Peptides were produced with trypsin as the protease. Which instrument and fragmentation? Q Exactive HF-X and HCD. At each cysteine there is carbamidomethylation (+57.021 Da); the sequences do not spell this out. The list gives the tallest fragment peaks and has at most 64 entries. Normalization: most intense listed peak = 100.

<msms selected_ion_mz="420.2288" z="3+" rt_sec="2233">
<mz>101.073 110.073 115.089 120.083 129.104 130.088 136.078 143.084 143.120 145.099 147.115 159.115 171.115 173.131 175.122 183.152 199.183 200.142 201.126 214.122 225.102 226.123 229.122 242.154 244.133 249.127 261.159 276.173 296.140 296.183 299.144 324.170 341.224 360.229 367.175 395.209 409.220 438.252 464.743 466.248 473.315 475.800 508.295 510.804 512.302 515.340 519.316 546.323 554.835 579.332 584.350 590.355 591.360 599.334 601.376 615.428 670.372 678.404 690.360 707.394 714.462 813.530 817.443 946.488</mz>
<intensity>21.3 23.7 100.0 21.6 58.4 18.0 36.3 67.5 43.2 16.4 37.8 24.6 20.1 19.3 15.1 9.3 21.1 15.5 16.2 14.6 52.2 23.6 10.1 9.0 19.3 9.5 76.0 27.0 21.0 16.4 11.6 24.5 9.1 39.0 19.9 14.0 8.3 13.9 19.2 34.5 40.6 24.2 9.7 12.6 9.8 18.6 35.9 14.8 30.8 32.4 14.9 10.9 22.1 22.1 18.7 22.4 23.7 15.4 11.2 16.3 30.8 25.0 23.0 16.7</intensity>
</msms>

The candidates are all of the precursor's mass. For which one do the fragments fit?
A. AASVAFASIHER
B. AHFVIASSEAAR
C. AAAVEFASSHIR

Best fit: C
b and y ions matched to peaks: 2 for A, 1 for B and 9 for C.

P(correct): 0.99
Fragment matches: immonium H (110.07), a2 (115.09), immonium F (120.08), b2 (143.08), y1 (175.12), b3 (214.12), int AAV (242.15), y7++ (409.22), y8-H2O++ (464.74), y4 (512.30), y5 (599.33), y6 (670.37), y7 (817.44), y8 (946.49)